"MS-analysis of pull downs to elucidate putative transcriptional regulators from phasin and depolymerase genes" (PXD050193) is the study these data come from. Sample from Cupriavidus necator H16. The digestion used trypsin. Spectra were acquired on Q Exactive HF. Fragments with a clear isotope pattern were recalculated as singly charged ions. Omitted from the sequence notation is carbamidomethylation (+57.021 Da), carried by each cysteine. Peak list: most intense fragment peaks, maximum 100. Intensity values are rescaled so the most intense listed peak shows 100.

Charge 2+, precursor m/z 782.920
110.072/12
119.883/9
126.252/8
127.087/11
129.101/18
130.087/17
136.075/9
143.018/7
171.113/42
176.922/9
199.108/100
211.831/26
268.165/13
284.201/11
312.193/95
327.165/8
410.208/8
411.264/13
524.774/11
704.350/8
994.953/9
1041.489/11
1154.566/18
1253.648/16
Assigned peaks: 704.350 -> y6, 1041.489 -> y9, 1154.566 -> y10, 1253.648 -> y11, 199.108 -> b2, 312.193 -> b3, 411.264 -> b4, 129.101 -> y1-18, 130.087 -> y1-17, 171.113 -> a2, 284.201 -> a3, 110.072 -> imm(H)
Proposed peptide: [Delta:H(2)C(2)]-TALVIAEHDNQSIK - 0.35
Observed mass: 1563.825 Da